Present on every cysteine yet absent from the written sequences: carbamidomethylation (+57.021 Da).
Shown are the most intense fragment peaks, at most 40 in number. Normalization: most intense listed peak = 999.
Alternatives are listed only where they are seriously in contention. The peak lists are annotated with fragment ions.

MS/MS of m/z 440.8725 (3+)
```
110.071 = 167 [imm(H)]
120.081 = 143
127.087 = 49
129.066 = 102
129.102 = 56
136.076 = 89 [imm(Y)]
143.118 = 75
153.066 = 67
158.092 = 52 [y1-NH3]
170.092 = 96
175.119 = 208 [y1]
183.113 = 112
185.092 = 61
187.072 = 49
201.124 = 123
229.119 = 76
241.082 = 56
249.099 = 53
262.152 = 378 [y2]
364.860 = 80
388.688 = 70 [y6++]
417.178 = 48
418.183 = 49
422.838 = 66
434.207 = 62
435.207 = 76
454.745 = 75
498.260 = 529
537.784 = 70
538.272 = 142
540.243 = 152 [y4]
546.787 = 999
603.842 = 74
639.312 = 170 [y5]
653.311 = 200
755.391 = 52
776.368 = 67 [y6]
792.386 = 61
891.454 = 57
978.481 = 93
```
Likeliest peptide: NMGIEHVYDSR [very strong, 99%]
Modified residues: none | Molecular formula: C55H85N17O19S | Mass error: +2.1 ppm | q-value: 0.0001 | From protein: Phthioceranic/hydroxyphthioceranic acid synthase (pks2, P9WQE9) | Location: 1608-1618 | Taxon: Mycobacterium tuberculosis | Residues whose order the peaks leave open: N1-E5, Y8-D9

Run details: Source organism: Mycobacterium tuberculosis H37Rv. The proteins had been digested by trypsin. Instrument for these spectra: Orbitrap Eclipse.